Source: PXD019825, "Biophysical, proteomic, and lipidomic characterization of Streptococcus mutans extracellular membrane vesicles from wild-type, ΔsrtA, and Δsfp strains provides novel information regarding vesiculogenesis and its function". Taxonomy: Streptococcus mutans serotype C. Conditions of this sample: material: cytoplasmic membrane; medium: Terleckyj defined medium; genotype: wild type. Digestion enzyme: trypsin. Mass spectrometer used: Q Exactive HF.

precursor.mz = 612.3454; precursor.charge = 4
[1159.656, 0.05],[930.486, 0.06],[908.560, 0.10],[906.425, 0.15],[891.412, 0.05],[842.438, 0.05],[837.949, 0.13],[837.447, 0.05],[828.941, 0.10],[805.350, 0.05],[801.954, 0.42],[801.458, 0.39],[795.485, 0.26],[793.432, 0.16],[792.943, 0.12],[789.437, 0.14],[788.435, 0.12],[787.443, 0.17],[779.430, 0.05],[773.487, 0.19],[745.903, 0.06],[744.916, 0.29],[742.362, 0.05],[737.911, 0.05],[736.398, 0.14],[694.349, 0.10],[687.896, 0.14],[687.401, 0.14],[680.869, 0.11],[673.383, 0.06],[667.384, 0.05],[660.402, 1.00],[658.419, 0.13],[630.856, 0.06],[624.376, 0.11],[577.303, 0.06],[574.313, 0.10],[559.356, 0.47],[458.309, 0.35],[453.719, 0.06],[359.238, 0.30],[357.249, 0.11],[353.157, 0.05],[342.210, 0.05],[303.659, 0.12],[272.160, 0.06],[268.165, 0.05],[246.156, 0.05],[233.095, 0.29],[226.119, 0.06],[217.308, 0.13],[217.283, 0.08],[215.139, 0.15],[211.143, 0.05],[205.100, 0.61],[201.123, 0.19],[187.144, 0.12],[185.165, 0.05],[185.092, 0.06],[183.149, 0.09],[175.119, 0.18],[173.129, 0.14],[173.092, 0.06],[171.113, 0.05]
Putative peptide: IGTIGHVDHGKTTLTAAITTVLAR
ID confidence: fairly confident, 90%
PTMs: none
Precursor error: -7.3 ppm
Cleavages seen: 10 of 23
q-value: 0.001
Species: Streptococcus mutans
Cleavage: one end was not made by the enzyme
Order taken from the database: I1-G2, I4-H9, G10-A17
Explained peaks: 175.119 (y1); 246.156 (y2); 359.238 (y3); 458.309 (y4); 559.356 (y5); 660.402 (y6); 773.487 (y7); 171.113 (b2); 272.160 (b3); 930.486 (b9); 837.447 (b17++); 342.210 (y3-NH3); 828.941 (b17-NH3++)